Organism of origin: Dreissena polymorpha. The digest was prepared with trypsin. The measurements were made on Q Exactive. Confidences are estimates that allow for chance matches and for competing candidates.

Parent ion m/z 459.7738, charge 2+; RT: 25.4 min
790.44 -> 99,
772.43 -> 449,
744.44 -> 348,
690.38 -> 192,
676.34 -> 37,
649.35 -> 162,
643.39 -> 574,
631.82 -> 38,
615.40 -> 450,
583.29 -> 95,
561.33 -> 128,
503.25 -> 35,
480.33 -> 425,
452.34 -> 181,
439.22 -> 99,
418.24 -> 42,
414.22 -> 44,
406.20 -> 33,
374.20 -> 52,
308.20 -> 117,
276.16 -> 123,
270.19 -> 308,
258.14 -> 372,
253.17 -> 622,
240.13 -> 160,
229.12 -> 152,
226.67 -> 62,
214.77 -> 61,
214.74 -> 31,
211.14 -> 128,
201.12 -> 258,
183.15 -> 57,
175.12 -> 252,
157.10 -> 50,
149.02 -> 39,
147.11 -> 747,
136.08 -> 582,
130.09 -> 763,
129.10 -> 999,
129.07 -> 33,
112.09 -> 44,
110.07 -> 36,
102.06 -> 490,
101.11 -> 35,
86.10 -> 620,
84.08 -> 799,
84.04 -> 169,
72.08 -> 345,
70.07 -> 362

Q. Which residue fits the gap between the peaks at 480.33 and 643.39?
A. The two peaks differ by 163.06; this matches tyrosine (Y), residue mass 163.06.

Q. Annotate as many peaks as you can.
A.
y1 147.11
y2 276.16
y3 439.22
y5 649.35
b2 270.19
b4 480.33
b5 643.39
b6 772.43
y1-H2O 129.10
y1-NH3 130.09
y2-H2O 258.14
b2-NH3 253.17
a5 615.40
a6 744.44
int PL-CO 183.15
int PL 211.14
int PLYE 503.25
imm(P) 70.07
imm(E-H2O) 84.04
imm(K-NH3) 84.08
imm(L/I) 86.10
imm(K) 101.11
imm(E) 102.06
imm(R-NH3) 112.09
imm(Y) 136.08

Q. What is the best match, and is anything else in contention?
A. LRPLYEK [90%]

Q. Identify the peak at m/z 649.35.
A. The signal at m/z 649.35 is annotated y5: the last 5 residues (PLYEK), charge 1+.

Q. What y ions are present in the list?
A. y1, y2, y3 and y5.

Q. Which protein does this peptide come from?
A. 40S ribosomal protein S6 (DPMN_110450, A0A9D4KD07), residues 24 to 30.